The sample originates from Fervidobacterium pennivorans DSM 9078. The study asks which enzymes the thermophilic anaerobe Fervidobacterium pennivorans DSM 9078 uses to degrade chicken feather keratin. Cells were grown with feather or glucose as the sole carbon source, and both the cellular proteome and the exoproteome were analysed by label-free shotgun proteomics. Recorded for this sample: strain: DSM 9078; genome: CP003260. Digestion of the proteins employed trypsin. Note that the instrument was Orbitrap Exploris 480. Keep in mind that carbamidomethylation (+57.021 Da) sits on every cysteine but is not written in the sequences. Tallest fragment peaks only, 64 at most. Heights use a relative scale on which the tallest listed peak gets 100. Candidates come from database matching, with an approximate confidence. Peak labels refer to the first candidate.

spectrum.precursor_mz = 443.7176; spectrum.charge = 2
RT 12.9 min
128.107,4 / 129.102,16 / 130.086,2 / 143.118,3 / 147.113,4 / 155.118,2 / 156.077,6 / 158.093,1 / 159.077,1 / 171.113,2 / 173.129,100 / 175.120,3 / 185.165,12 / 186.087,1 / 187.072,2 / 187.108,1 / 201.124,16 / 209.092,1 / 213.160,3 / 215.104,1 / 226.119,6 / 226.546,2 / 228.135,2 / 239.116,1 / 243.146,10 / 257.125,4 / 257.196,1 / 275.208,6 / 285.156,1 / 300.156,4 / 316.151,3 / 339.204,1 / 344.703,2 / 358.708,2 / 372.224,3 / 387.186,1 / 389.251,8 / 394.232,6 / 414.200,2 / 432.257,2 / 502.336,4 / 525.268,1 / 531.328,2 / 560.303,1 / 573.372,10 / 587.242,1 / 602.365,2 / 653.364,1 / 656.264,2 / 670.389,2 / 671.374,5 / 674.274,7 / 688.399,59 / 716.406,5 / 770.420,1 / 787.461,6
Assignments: 156.077 y1, 185.165 a2, 213.160 b2, 239.116 y2-H2O, 257.125 y2, 339.204 b4-H2O, 587.242 y6, 656.264 y7-H2O, 674.274 y7
Proposed peptides: {"IVSGGTDTH": "moderate"}